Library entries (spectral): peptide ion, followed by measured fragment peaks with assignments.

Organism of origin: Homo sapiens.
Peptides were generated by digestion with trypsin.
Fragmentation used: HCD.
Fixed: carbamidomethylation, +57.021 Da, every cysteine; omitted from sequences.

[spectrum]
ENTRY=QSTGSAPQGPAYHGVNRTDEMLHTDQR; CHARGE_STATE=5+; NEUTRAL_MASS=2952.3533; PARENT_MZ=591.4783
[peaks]
pic 101.071 / 153 a1
pic 102.055 / 51 imm E
pic 110.072 / 306 imm H
pic 115.087 / 160
pic 120.081 / 30
pic 129.102 / 99
pic 136.076 / 147 imm Y
pic 147.113 / 62
pic 155.082 / 33 internal GP
pic 159.077 / 57 internal TG
pic 169.097 / 74 internal AP
pic 170.092 / 29
pic 171.077 / 70
pic 175.119 / 61 y1
pic 181.061 / 30
pic 198.088 / 114 b2-18
pic 198.124 / 108 internal PQ-28
pic 216.098 / 66 b2
pic 226.119 / 413 internal PQ
pic 228.098 / 98
pic 258.145 / 33
pic 262.151 / 90
pic 278.114 / 51
pic 282.108 / 54
pic 283.140 / 75 internal PQG
pic 286.151 / 32 y2-17
pic 299.135 / 58 b3-18
pic 303.178 / 999 y2
pic 328.659 / 58 y5^2+
pic 339.130 / 69
pic 390.141 / 52
pic 425.176 / 103
pic 426.159 / 110
pic 443.189 / 74 b5-18
pic 483.240 / 67 internal MLHT
pic 483.741 / 71
pic 485.233 / 67
pic 496.215 / 151
pic 497.199 / 54
pic 503.219 / 29
pic 514.226 / 272 b6-18
pic 518.225 / 89
pic 519.253 / 132 y4
pic 527.233 / 78
pic 532.237 / 50 b6
pic 535.757 / 57
pic 536.008 / 65
pic 536.258 / 71
pic 550.013 / 55
pic 573.765 / 64
pic 574.382 / 31
pic 575.363 / 97
pic 576.271 / 150
pic 577.770 / 81
pic 578.023 / 50
pic 582.273 / 196
pic 582.772 / 214
pic 597.529 / 103
pic 597.779 / 140
pic 602.036 / 53
pic 603.618 / 181 y15^3+
pic 606.288 / 184
pic 606.539 / 302
pic 656.312 / 142 y5
pic 657.976 / 113 y16^3+
pic 681.653 / 55 y17^3+
pic 681.988 / 78 y17^3+ iso1
pic 707.659 / 90
pic 714.004 / 89 y18^3+
pic 714.339 / 225
pic 727.007 / 86
pic 733.012 / 306 y19^3+
pic 733.346 / 558 y19^3+ iso1
pic 753.842 / 56
pic 769.696 / 60
pic 770.025 / 197
pic 776.032 / 32
pic 779.355 / 56
pic 793.352 / 54
pic 796.366 / 68 b9-18
pic 807.407 / 49
pic 808.047 / 60 y21^3+
pic 808.383 / 175
pic 827.382 / 95
pic 836.396 / 259 y14^2+
pic 884.419 / 54
pic 904.927 / 234 y15^2+
pic 919.419 / 58
pic 931.462 / 53
pic 939.430 / 31
pic 947.928 / 80
pic 948.428 / 161
pic 986.461 / 54 y16^2+
pic 986.955 / 92 y16^2+ iso1
pic 1003.447 / 52
pic 1021.977 / 68 y17^2+
pic 1029.476 / 58 y8
pic 1060.984 / 33
pic 1070.508 / 58 y18^2+
pic 1099.011 / 83 y19^2+
Probability correct: 0.99

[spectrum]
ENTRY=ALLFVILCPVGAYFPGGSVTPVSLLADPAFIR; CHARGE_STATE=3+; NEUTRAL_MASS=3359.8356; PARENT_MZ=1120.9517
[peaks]
pic 136.076 / 112 imm Y
pic 155.082 / 29 internal PG
pic 157.134 / 39 a2
pic 169.097 / 17 internal PA
pic 169.134 / 109 internal PV-28
pic 171.113 / 16
pic 175.119 / 65 y1
pic 185.128 / 108 b2
pic 197.129 / 64 internal PV
pic 212.103 / 72 internal PGG
pic 219.149 / 19 internal FV-28
pic 227.176 / 18 internal LL
pic 233.165 / 25 internal LF-28
pic 247.144 / 26 internal FV
pic 253.191 / 17
pic 254.150 / 48 internal PVG
pic 261.160 / 45 internal LF
pic 266.150 / 35 internal PVS-18
pic 271.140 / 19
pic 274.122 / 23 internal LC
pic 281.125 / 101
pic 284.161 / 49 internal PVS
pic 284.197 / 22
pic 288.204 / 21 y2
pic 292.129 / 32 internal GAY
pic 298.213 / 184 b3
pic 299.135 / 103 internal PGGS
pic 316.166 / 24 internal PAF
pic 318.181 / 19
pic 325.187 / 67 internal PVGA
pic 345.159 / 16
pic 352.200 / 17
pic 357.159 / 49 internal CPV
pic 360.228 / 69 internal LFV
pic 367.234 / 17
pic 370.209 / 41
pic 374.244 / 33 internal LLF
pic 379.234 / 25
pic 380.193 / 64
pic 385.208 / 17 internal SVTP
pic 387.206 / 23 internal ILC
pic 397.245 / 30 internal VTPV
pic 397.281 / 28
pic 398.204 / 46 internal PGGSV
pic 411.296 / 22
pic 414.181 / 18 internal CPVG
pic 417.287 / 36 a4
pic 431.266 / 75
pic 445.281 / 147 b4
pic 460.255 / 35
pic 471.257 / 21
pic 473.312 / 47 internal LLFV
pic 481.241 / 70
pic 485.218 / 37
pic 488.251 / 58 internal PVGAY
pic 499.251 / 70 internal PGGSVT
pic 499.328 / 19
pic 510.364 / 24
pic 516.355 / 63 a5
pic 544.350 / 241 b5
pic 558.365 / 35
pic 571.328 / 16
pic 586.334 / 38 y5-17
pic 586.396 / 26
pic 603.362 / 999 y5
pic 607.323 / 39
pic 612.412 / 24
pic 620.287 / 18
pic 628.309 / 17
pic 629.439 / 24 a6
pic 635.319 / 58 internal PVGAYF
pic 648.282 / 32
pic 657.434 / 162 b6
pic 696.395 / 23
pic 704.380 / 29
pic 718.390 / 81 y6
pic 761.363 / 16
pic 767.355 / 17
pic 770.518 / 62 b7
pic 789.426 / 118 y7
pic 795.350 / 35
pic 817.464 / 48
pic 898.999 / 17 y18^2+
pic 899.501 / 23 y18^2+ iso1
pic 902.509 / 116 y8
pic 908.432 / 17
pic 930.550 / 45 b8
pic 1015.595 / 65 y9
pic 1102.626 / 148 y10
pic 1201.695 / 39 y11
pic 1298.748 / 408 y12
pic 1355.768 / 23
pic 1399.795 / 152 y13
pic 1498.864 / 33 y14
pic 1585.895 / 18 y15
pic 1699.939 / 35 y17
pic 1761.944 / 17
pic 1779.984 / 21
pic 1796.989 / 165 y18
pic 1945.058 / 27
Probability correct: 0.99

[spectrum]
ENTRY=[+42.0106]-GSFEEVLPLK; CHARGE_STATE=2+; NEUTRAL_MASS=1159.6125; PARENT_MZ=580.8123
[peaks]
pic 110.550 / 22
pic 120.075 / 26
pic 120.081 / 401 imm F
pic 147.113 / 193 y1
pic 162.179 / 25
pic 163.908 / 28
pic 187.071 / 41 b2
pic 187.975 / 33
pic 207.113 / 83 internal SF-28
pic 211.146 / 35 internal LP
pic 235.108 / 42 internal SF
pic 259.093 / 60 internal EE
pic 277.118 / 150 internal FE
pic 284.010 / 70
pic 288.135 / 227
pic 306.144 / 141 a3
pic 313.024 / 75
pic 316.129 / 249 b3-18
pic 334.140 / 203 b3
pic 357.249 / 999 y3
pic 383.143 / 41
pic 406.159 / 39 internal FEE
pic 454.974 / 225
pic 463.182 / 272 b4
pic 463.973 / 168
pic 464.960 / 202
pic 470.336 / 504 y4
pic 487.783 / 79 y8^2+
pic 528.731 / 43
pic 562.795 / 52
pic 569.405 / 188 y5
pic 570.681 / 44
pic 571.809 / 67 parent-18^2+
pic 592.222 / 457 b5
pic 691.292 / 364 b6
pic 698.443 / 534 y6
pic 827.488 / 803 y7
Probability correct: 0.99

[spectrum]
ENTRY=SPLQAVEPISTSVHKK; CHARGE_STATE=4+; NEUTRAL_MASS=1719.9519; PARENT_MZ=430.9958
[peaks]
pic 110.071 / 44 imm H
pic 120.081 / 19
pic 129.102 / 140 y1-18
pic 130.050 / 77
pic 130.086 / 68 y1-17
pic 133.086 / 67
pic 143.082 / 14
pic 143.118 / 44
pic 147.113 / 114 y1
pic 157.097 / 23 a2
pic 157.133 / 80
pic 161.092 / 19
pic 171.113 / 26
pic 172.976 / 15
pic 177.112 / 15
pic 181.097 / 26
pic 183.149 / 627
pic 185.092 / 26 b2
pic 185.129 / 12
pic 189.087 / 15
pic 200.103 / 23
pic 201.123 / 44
pic 208.953 / 999
pic 209.092 / 47
pic 210.950 / 505
pic 211.144 / 226
pic 229.118 / 50
pic 242.149 / 15
pic 257.197 / 24 y2-18
pic 263.138 / 14
pic 266.161 / 129
pic 275.208 / 84 y2
pic 280.165 / 72 b3-18
pic 285.178 / 12
pic 287.134 / 13
pic 294.184 / 13
pic 298.175 / 86 b3
pic 299.175 / 19
pic 313.188 / 13 internal LQA
pic 315.202 / 18
pic 318.922 / 346
pic 320.919 / 702
pic 339.203 / 208 internal PLQ
pic 341.218 / 19
pic 343.016 / 82
pic 344.976 / 22
pic 359.029 / 22
pic 361.026 / 194
pic 367.162 / 18
pic 369.213 / 13
pic 376.867 / 42
pic 381.213 / 18
pic 391.196 / 44
pic 393.727 / 50 y7^2+
pic 408.221 / 18 b4-18
pic 409.210 / 14 b4-17
pic 410.241 / 23 internal PLQA
pic 412.266 / 121 y3
pic 412.864 / 18
pic 415.038 / 56
pic 426.235 / 188 b4
pic 450.268 / 13 y8^2+
pic 450.773 / 14 y8^2+ iso1
pic 452.254 / 71
pic 462.238 / 86
pic 463.236 / 14
pic 469.279 / 50 a5
pic 479.261 / 101 b5-18
pic 480.245 / 91 b5-17
pic 490.279 / 15 y9-17^2+
pic 497.272 / 675 b5
pic 498.796 / 122 y9^2+
pic 499.291 / 67
pic 509.309 / 25 internal PLQAV
pic 511.334 / 45 y4
pic 512.251 / 74
pic 548.284 / 13
pic 551.320 / 26
pic 553.313 / 16
pic 554.312 / 82 y10-18^2+
pic 554.806 / 21 y10-17^2+
pic 568.347 / 77 a6
pic 578.329 / 57 b6-18
pic 579.322 / 48
pic 596.341 / 302 b6
pic 598.365 / 117 y5
pic 640.343 / 104
pic 650.386 / 15
pic 658.340 / 28
pic 677.332 / 43
pic 699.419 / 97 y6
pic 707.374 / 26 b7-18
pic 725.384 / 109 b7
pic 753.428 / 13
pic 768.433 / 40 y7-18
pic 786.446 / 529 y7
pic 851.497 / 18
pic 899.530 / 54 y8
pic 961.508 / 17
pic 993.838 / 19
Probability correct: 0.99

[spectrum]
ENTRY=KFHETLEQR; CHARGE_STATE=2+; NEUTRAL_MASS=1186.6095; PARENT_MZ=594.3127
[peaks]
pic 101.071 / 21 imm Q
pic 101.108 / 21 a1
pic 102.055 / 13 imm E
pic 110.072 / 386 imm H
pic 112.087 / 44 imm R-17
pic 115.087 / 16
pic 120.081 / 56 imm F
pic 129.102 / 427
pic 130.086 / 16
pic 137.104 / 16
pic 137.117 / 50
pic 138.066 / 35
pic 141.102 / 14
pic 147.113 / 47
pic 155.127 / 22
pic 158.092 / 44 y1-17
pic 166.061 / 38
pic 169.098 / 18
pic 169.134 / 18
pic 175.119 / 241 y1
pic 185.128 / 16
pic 193.097 / 12
pic 197.128 / 19 internal TL-18
pic 215.139 / 15 internal TL
pic 221.093 / 12
pic 221.140 / 53
pic 227.102 / 14
pic 231.149 / 67
pic 239.114 / 75 internal HE-28
pic 248.161 / 14
pic 249.098 / 40 internal HE-18
pic 257.139 / 37 internal FH-28
pic 257.161 / 16
pic 258.160 / 83 b2-18
pic 259.144 / 13 b2-17
pic 267.109 / 238 internal HE
pic 268.109 / 50
pic 276.170 / 79 b2
pic 285.135 / 185 internal FH
pic 286.151 / 57 y2-17
pic 295.118 / 12
pic 303.178 / 367 y2
pic 320.161 / 21
pic 321.163 / 43
pic 354.147 / 15
pic 355.070 / 16
pic 380.161 / 73
pic 395.219 / 118 b3-18
pic 397.182 / 14
pic 398.171 / 38
pic 403.112 / 13
pic 413.229 / 119 b3
pic 414.178 / 53 internal FHE
pic 432.220 / 65 y3
pic 438.720 / 58
pic 442.173 / 48
pic 446.261 / 19
pic 447.725 / 91 y7-18^2+
pic 452.146 / 18
pic 456.730 / 999 y7^2+
pic 461.721 / 14
pic 476.226 / 14
pic 495.190 / 120
pic 512.745 / 40
pic 521.259 / 15 y8-18^2+
pic 530.266 / 163 y8^2+
pic 535.257 / 38
pic 542.270 / 63 b4
pic 544.284 / 74
pic 545.305 / 117 y4
pic 548.218 / 16
pic 577.283 / 12
pic 585.308 / 69 parent-18^2+
pic 585.804 / 75 parent-17^2+
pic 586.299 / 22
pic 610.283 / 65
pic 628.344 / 13 y5-18
pic 646.352 / 659 y5
pic 712.658 / 12
pic 714.504 / 15
pic 720.379 / 16
pic 738.334 / 14
pic 756.407 / 12 b6
pic 757.390 / 112 y6-18
pic 775.394 / 950 y6
pic 790.411 / 14
pic 791.420 / 18
pic 801.341 / 13
pic 867.439 / 18 b7-18
pic 868.429 / 16
pic 885.442 / 51 b7
pic 894.443 / 13 y7-18
pic 895.425 / 18 y7-17
pic 912.453 / 679 y7
pic 919.476 / 17
pic 990.510 / 37
pic 1013.499 / 15 b8
pic 1042.503 / 31 y8-17
pic 1059.522 / 346 y8
pic 1069.502 / 18
Probability correct: 0.99

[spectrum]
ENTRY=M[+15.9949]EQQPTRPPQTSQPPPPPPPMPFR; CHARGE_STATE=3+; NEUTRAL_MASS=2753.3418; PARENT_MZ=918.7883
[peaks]
pic 126.055 / 103
pic 167.118 / 51 internal PP-28
pic 195.113 / 110 internal PP
pic 240.097 / 11
pic 257.124 / 32 internal QQ
pic 277.084 / 66 b2
pic 323.171 / 11 internal PPQ
pic 341.144 / 12 b3-64
pic 355.209 / 13 internal PTR
pic 372.695 / 41 y6^2+
pic 405.144 / 115 b3
pic 419.241 / 11 y3
pic 421.223 / 179 y7^2+
pic 422.169 / 51
pic 424.220 / 11 internal PPQT
pic 469.749 / 271 y8^2+
pic 478.248 / 20
pic 518.276 / 607 y9^2+
pic 526.272 / 37
pic 528.278 / 27
pic 533.202 / 133 b4
pic 566.802 / 371 y10^2+
pic 574.802 / 38
pic 605.286 / 23 b10^2+
pic 611.315 / 12
pic 615.328 / 999 y11^2+
pic 621.299 / 47
pic 623.325 / 91
pic 639.309 / 91 internal PPQTSQ
pic 647.330 / 23 y5
pic 655.810 / 48 b11^2+
pic 690.321 / 22 b12-18^2+
pic 690.819 / 24 b12-17^2+
pic 699.326 / 26 b12^2+
pic 707.842 / 22
pic 708.343 / 24
pic 722.353 / 20
pic 731.353 / 26
pic 744.384 / 66 y6
pic 745.377 / 12
pic 746.359 / 24
pic 746.851 / 19
pic 754.349 / 76 b13-18^2+
pic 763.357 / 119 b13^2+
pic 778.418 / 12
pic 779.884 / 11
pic 781.382 / 11
pic 795.403 / 27
pic 802.885 / 19 b14-18^2+
pic 803.375 / 30 b14-17^2+
pic 811.877 / 85 b14^2+
pic 823.400 / 42 b7-64
pic 828.399 / 21
pic 841.440 / 161 y7
pic 851.899 / 12 b15-17^2+
pic 860.409 / 41 b15^2+
pic 865.453 / 11
pic 882.485 / 17
pic 887.404 / 214 b7
pic 896.786 / 13
pic 897.447 / 47
pic 908.935 / 28 b16^2+
pic 926.968 / 11
pic 934.478 / 77 y17^2+
pic 938.490 / 217 y8
pic 965.517 / 26
pic 975.502 / 62
pic 993.513 / 118
pic 1013.032 / 19
pic 1035.542 / 386 y9
pic 1051.536 / 24
pic 1103.081 / 40
pic 1103.566 / 61
pic 1104.552 / 29
pic 1111.581 / 171 y20^2+
pic 1120.597 / 10
pic 1121.571 / 22
pic 1122.552 / 10
pic 1132.596 / 457 y10
pic 1148.584 / 23
pic 1167.106 / 29 y21-17^2+
pic 1175.606 / 35 y21^2+
pic 1209.568 / 22 b10
pic 1210.572 / 22 b10 iso1
pic 1229.649 / 449 y11
pic 1232.638 / 33
pic 1239.648 / 10 y22^2+
pic 1249.626 / 19
pic 1397.652 / 32 b12
pic 1433.719 / 52
pic 1434.685 / 44
pic 1435.716 / 12
pic 1461.707 / 154 b13-64
pic 1463.686 / 37
pic 1481.715 / 24
pic 1497.713 / 70 a13
pic 1508.710 / 12
pic 1509.698 / 51
pic 1525.706 / 498 b13
pic 1528.737 / 30
Probability correct: 0.99